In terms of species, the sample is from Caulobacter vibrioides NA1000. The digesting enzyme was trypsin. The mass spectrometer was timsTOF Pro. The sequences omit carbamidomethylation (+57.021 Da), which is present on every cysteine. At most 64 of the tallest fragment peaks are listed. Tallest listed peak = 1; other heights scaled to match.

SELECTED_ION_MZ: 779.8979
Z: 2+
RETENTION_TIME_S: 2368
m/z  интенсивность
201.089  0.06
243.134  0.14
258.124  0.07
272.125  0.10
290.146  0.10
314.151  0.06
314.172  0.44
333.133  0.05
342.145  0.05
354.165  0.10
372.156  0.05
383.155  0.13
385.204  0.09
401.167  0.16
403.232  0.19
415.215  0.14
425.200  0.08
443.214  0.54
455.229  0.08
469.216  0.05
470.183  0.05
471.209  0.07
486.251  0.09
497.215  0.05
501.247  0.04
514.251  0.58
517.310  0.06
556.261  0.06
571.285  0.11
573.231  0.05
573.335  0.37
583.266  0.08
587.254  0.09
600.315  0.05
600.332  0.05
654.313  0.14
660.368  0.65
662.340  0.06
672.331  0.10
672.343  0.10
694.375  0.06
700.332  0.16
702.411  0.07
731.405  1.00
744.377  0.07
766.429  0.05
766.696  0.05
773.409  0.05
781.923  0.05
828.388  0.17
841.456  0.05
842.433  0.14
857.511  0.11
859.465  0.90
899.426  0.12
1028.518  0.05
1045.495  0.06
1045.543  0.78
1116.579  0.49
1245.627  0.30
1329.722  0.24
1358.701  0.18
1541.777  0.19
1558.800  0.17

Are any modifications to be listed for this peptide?
No modification to report.

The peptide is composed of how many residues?
It has 14 residues.

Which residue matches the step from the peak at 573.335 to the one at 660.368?
The two peaks differ by 87.033; this matches serine (S), residue mass 87.032.

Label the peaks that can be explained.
{"290.146": "y2 +DR", "403.232": "y3 +L", "573.335": "y5 +GL", "660.368": "y6 +S", "731.405": "y7 +A", "859.465": "y8 +Q", "1045.543": "y9 +W", "1116.579": "y10 +A", "1245.627": "y11 +E", "1358.701": "y12 +L", "744.377": "y13^2 +E", "201.089": "b2 +AE", "314.172": "b3 +L", "443.214": "b4 +E", "514.251": "b5 +A", "700.332": "b6 +W", "828.388": "b7 +Q", "899.426": "b8 +A", "841.456": "y8-H2O", "842.433": "y8-NH3", "1028.518": "y9-NH3", "425.200": "b4-H2O", "672.331": "a6", "243.134": "internal-EL", "258.124": "internal-AW"}

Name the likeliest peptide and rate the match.
AELEAWQASGLLDR - 0.99

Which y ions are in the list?
y2, y3, y5, y6, y7, y8, y9, y10, y11, y12 and y13.

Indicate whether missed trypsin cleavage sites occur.
None present.

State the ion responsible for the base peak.
For m/z 731.405, the assignment is y7: the last 7 residues (ASGLLDR), charge 1+.

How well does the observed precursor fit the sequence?
Calculated m/z: 779.8966; error: +1.6 ppm.